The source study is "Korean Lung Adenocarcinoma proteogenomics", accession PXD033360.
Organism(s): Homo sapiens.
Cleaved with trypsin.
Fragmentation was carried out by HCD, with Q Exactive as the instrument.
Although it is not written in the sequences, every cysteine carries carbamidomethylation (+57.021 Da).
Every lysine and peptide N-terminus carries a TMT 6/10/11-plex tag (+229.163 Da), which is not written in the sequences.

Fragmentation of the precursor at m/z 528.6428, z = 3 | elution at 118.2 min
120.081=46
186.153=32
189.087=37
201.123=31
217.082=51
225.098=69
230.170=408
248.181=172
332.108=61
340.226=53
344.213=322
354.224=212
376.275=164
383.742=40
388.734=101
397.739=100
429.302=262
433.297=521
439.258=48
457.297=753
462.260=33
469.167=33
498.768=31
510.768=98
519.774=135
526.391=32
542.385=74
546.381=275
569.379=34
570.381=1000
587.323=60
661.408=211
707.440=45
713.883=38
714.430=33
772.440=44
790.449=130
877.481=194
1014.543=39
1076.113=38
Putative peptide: NILHSEDLGK
Est. probability: 0.99
Mods: only the fixed ones | Elemental formula: C64[13C]8H120N16[15N]2O21 | Bond coverage: 9 of 9 | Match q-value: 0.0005 | Source protein: SUMO-activating enzyme subunit 2 (UBA2, Q9UBT2) | Location: 531-540 | Specificity: one end was not made by the enzyme | Order not fixed by the main ion series: none
Assigned peaks: 189.087 -> int. SE-CO, 217.082 -> int. SE, 225.098 -> int. HS, 230.170 -> tag ion, 332.108 -> int. SED, 344.213 -> b1, 354.224 -> b4^2, 376.275 -> y1, 388.734 -> b5-H2O^2, 397.739 -> b5^2, 429.302 -> a2, 433.297 -> y2, 457.297 -> b2, 462.260 -> b6^2, 469.167 -> int. HSED, 498.768 -> y7-H2O^2, 510.768 -> b7-H2O^2, 519.774 -> b7^2, 542.385 -> a3, 546.381 -> y3, 570.381 -> b3, 661.408 -> y4, 707.440 -> b4, 772.440 -> y5-H2O, 790.449 -> y5, 877.481 -> y6, 1014.543 -> y7